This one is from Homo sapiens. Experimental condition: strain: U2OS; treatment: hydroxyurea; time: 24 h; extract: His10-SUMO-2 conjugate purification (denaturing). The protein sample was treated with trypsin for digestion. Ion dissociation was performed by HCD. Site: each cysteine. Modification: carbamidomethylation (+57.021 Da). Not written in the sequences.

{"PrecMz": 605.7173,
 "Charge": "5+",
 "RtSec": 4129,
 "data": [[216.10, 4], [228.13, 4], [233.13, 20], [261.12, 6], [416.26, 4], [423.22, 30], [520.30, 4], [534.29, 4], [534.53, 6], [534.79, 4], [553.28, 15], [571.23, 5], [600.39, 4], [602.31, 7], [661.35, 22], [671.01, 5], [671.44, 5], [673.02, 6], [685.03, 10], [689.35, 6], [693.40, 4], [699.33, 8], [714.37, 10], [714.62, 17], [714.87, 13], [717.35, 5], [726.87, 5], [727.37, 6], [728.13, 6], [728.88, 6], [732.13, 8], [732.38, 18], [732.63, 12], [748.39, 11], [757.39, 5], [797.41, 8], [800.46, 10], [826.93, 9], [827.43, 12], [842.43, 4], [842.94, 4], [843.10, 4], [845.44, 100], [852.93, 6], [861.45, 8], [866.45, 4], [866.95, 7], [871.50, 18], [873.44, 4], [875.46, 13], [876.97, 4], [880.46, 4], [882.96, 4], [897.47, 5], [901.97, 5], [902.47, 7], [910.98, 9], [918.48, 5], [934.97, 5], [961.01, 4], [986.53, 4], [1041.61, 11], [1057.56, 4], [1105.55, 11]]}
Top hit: VATNIMRAWLFQHLTHPYPSEEQKK (probable)
Modifications: none; Calculated mass: 3023.5440 Da; Share of listed intensity explained: 51%; Observed mass: 3023.550 Da; Stretches of unproven order: V1-T3, I5-L10, F11-Q12, L14-H16, E21-K25
Peaks accounted for: 845.44 y_7, 423.22 y_7(2+), 661.35 y_5, 233.13 int(PY-CO), 553.28 y_9(2+), 827.43 y_7-H2O, 1105.55 y_9, 748.39 y_6, 797.41 y_13(2+), 699.33 int(PSEEQK), 602.31 p-NH3(5+), 728.88 y_12(2+), 673.02 b_17(3+), 852.93 y_14-NH3(2+), 727.37 b_18(3+), 261.12 int(PY), 571.23 int(PSEEQ), 934.97 y_15(2+), 918.48 y_22(3+), 880.46 y_21(3+), 882.96 b_15-H2O(2+), 216.10 int(TN)
Likely interfering peptide: AVGLAEAALGLAR [z=2] - 228.13 b_3, 416.26 y_4, 600.39 y_6, 800.46 y_8, 871.50 y_9, 1041.61 y_11